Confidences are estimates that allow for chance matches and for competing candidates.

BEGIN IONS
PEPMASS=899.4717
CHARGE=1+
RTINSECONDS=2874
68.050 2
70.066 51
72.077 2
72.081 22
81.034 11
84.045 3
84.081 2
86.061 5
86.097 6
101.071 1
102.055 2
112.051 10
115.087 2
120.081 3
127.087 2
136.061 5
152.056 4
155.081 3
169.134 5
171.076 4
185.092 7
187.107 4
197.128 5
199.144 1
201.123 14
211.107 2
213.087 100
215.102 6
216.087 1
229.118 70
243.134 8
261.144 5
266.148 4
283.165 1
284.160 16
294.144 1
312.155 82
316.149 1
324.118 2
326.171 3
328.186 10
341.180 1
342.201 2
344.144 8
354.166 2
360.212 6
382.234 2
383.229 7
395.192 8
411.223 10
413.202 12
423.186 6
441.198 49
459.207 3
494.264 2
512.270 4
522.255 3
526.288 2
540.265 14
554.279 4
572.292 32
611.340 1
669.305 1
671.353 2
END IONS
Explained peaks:
70.066 immonium P
72.081 immonium V
84.045 immonium E-H2O
86.097 immonium L/I
102.055 immonium E
201.123 a2+
229.118 b2+
243.134 y2-H2O+
261.144 y2+
312.155 VPD internal
326.171 EVP internal
328.186 b3+
342.201 y3-H2O+
344.144 DVE internal
360.212 y3+
411.223 VPDV internal
441.198 EVPD internal
512.270 a5+
522.255 b5-H2O+
540.265 b5+
554.279 y5-H2O+
572.292 y5+
671.353 y6+
Possible identities:
1) VEVPDVEL (prob. 98%)
Elemental formula: C40H66N8O15; Theoretical neutral mass: 898.4648 Da; Matched intensity: 61%; Bond coverage: 4 of 7; From protein: Neuroblast differentiation-associated protein AHNAK (AHNAK, Q09666); Precursor neutral mass: 898.464 Da; Order not shown by the fragments: V1-E2, P4-D5, E7-L8

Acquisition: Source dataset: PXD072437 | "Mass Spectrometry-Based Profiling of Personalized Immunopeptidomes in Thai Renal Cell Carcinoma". Derived from Homo sapiens. Sample details: material: kidney tumour tissue; clinical group: renal cell carcinoma; extract: HLA class I immunopeptides (W6/32 immunoprecipitation); fraction: 4. The peptides under study were measured in the absence of a protease digestion step. Acquisition was done on Q Exactive HF.